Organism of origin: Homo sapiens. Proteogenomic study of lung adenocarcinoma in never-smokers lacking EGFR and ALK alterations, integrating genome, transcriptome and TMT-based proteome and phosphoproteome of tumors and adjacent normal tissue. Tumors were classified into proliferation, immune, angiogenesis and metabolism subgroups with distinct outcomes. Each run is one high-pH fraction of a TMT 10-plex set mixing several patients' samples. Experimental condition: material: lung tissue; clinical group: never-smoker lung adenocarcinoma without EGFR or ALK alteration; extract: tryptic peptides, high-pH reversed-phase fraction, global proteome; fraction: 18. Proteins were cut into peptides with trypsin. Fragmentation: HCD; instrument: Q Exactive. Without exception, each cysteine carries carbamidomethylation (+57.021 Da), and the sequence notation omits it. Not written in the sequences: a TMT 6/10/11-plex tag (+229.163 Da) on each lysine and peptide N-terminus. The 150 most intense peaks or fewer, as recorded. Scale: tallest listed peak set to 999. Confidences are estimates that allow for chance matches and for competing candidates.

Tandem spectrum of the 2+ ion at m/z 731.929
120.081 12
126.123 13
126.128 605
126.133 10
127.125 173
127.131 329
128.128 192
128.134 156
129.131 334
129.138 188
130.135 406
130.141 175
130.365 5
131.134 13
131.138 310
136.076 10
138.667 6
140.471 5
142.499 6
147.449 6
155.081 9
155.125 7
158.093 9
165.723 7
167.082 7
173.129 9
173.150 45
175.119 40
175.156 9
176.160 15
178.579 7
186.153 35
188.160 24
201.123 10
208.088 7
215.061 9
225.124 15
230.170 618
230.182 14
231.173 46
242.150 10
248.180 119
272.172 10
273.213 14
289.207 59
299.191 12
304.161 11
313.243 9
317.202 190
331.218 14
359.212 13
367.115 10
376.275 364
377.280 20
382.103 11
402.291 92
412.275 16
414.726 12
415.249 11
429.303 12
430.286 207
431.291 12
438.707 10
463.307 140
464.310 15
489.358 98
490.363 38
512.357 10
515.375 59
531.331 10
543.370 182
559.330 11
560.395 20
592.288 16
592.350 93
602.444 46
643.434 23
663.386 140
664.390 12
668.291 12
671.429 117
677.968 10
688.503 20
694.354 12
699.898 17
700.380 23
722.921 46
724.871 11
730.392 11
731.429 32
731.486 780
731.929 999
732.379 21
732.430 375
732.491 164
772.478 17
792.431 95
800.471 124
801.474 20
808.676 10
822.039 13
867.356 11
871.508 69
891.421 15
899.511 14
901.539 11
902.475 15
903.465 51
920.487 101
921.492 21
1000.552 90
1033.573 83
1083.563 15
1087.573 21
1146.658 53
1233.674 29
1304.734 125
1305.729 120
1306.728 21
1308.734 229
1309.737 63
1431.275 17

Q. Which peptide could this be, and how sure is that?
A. SLLQEAESK (prob. 0.99)

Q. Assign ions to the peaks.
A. {"376.275": "y1", "463.307": "y2", "592.350": "y3", "663.386": "y4", "792.431": "y5", "920.487": "y6", "1033.573": "y7", "1146.658": "y8", "317.202": "b1", "430.286": "b2", "543.370": "b3", "671.429": "b4", "800.471": "b5", "871.508": "b6", "1000.552": "b7", "1087.573": "b8", "902.475": "y6-H2O", "903.465": "y6-NH3", "412.275": "b2-H2O", "289.207": "a1", "402.291": "a2", "515.375": "a3", "643.434": "a4", "772.478": "a5", "722.921": "p-H2O++", "731.929": "p++", "242.150": "int(LQ)", "230.170": "cleaved tag", "126.123": "reporter", "126.128": "reporter", "126.133": "reporter", "127.125": "reporter", "127.131": "reporter", "128.128": "reporter", "128.134": "reporter", "129.131": "reporter", "129.138": "reporter", "130.135": "reporter", "130.141": "reporter", "131.134": "reporter", "131.138": "reporter", "231.173": "cleaved tag 13C", "377.280": "y1 13C", "431.291": "b2 13C", "464.310": "y2 13C", "664.390": "y4 13C", "732.430": "p++ 13C", "801.474": "b5 13C", "921.492": "y6 13C"}

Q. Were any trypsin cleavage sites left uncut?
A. The peptide contains none.

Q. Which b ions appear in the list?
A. b1, b2, b3, b4, b5, b6, b7 and b8.